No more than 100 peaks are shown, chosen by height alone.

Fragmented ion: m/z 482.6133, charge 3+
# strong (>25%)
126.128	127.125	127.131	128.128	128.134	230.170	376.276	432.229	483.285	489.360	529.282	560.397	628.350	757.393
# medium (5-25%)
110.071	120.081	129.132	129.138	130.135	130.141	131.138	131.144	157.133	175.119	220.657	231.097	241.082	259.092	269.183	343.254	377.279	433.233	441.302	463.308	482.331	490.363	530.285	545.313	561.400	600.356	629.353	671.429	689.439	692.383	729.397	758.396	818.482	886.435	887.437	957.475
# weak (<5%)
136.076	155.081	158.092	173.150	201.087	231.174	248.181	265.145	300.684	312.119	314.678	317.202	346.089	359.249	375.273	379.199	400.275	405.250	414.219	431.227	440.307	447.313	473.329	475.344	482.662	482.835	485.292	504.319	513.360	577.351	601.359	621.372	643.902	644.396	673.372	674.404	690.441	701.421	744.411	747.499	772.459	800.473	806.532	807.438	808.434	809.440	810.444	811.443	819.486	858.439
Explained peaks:
m/z 376.276: y1 +K(+229.16)
m/z 489.360: y2 +I
m/z 560.397: y3 +A
m/z 689.439: y4 +E
m/z 818.482: y5 +E
m/z 317.202: b1 +(+229.16)-S
m/z 432.229: b2 +D
m/z 529.282: b3 +P
m/z 628.350: b4 +V
m/z 757.393: b5 +E
m/z 886.435: b6 +E
m/z 957.475: b7 +A
m/z 359.249: y1-NH3
m/z 671.429: y4-H2O
m/z 800.473: y5-H2O
m/z 414.219: b2-H2O
m/z 600.356: a4
m/z 729.397: a5
m/z 858.439: a6
m/z 201.087: int. EA
m/z 231.097: int. EE-CO
m/z 241.082: int. EE-H2O
m/z 259.092: int. EE
m/z 230.170: cleaved tag
m/z 126.128: tag reporter
m/z 127.125: tag reporter
m/z 127.131: tag reporter
m/z 128.128: tag reporter
m/z 128.134: tag reporter
m/z 129.132: tag reporter
m/z 129.138: tag reporter
m/z 130.135: tag reporter
m/z 130.141: tag reporter
m/z 131.138: tag reporter
m/z 131.144: tag reporter
m/z 231.174: cleaved tag isotope
m/z 377.279: y1 isotope
m/z 433.233: b2 isotope
m/z 490.363: y2 isotope
m/z 530.285: b3 isotope
m/z 561.400: y3 isotope
m/z 601.359: a4 isotope
m/z 629.353: b4 isotope
m/z 690.441: y4 isotope
m/z 758.396: b5 isotope
m/z 819.486: y5 isotope
m/z 887.437: b6 isotope
Plausible peptides:
- (+229.16)-SDPVEEAIK(+229.16) 99%
Mods: a TMT 6/10/11-plex tag on the N-terminus and a TMT 6/10/11-plex tag on K9
Calculated monoisotopic mass: 1444.8179 Da
Share of listed intensity explained: 76%
Cleavages seen: 8 of 8
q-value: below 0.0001
Taxon: Mus musculus
Another precursor seems to contribute: (+229.16)-AVIMGAPGSGK(+229.16), charge 3, m/z 482.62; its peaks: b2 400.275, b3 513.360, y4 577.351, b4 644.396, y5 674.404, b5 701.421, b6 772.459

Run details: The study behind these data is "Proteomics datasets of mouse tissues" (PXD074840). Source organism: Mus musculus. Experimental condition: strain: C57BL/6N; sex: male and female mixed in TMT set. The protease used was trypsin. The spectra come from Orbitrap Exploris 240, and fragmentation was by HCD.